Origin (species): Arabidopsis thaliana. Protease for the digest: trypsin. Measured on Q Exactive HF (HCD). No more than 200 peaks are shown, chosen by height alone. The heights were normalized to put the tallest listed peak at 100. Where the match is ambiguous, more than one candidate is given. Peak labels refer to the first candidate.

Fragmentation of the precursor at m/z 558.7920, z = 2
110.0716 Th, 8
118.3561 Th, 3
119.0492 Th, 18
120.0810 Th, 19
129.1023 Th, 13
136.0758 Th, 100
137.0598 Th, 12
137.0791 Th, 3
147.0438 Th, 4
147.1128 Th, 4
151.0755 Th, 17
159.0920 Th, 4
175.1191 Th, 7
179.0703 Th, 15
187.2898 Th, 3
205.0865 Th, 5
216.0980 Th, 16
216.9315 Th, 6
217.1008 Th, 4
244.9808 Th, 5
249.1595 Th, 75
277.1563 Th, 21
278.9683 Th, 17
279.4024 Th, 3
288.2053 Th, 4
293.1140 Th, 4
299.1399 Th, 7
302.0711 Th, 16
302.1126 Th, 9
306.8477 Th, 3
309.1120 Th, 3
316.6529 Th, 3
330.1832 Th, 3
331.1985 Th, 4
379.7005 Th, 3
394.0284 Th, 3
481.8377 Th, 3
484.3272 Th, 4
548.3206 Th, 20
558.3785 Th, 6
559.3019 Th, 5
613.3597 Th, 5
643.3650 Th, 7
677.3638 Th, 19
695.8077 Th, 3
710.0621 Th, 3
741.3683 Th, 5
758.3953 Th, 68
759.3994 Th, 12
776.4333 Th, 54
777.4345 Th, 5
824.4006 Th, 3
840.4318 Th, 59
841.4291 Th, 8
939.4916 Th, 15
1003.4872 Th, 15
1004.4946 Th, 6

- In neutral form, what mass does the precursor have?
  1115.569 Da, from (m/z − 1.00728) × 2.

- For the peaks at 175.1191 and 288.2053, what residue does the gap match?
  The two peaks differ by 113.0862; this matches leucine or isoleucine (L/I), residue mass 113.0841.

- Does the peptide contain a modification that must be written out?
  Yes. To be listed: oxidation on M6.

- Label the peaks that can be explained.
  y1 +R at 175.1191, y2 +I at 288.2053, y4 +LM(ox) at 548.3206, y5 +E at 677.3638, y6 +Y at 840.4318, y7 +Y at 1003.4872, b2 +IY at 277.1563, y4-CH4SO at 484.3272, y5-H2O++ at 330.1832, y6-CH4SO at 776.4333, y7-CH4SO at 939.4916, a2 at 249.1595, internal YE at 293.1140, Y immonium at 136.0758, Y immonium isotope at 137.0791, y6-CH4SO isotope at 777.4345, y6 isotope at 841.4291, y7 isotope at 1004.4946

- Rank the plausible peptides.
  1) IYYELM(ox)IR 99%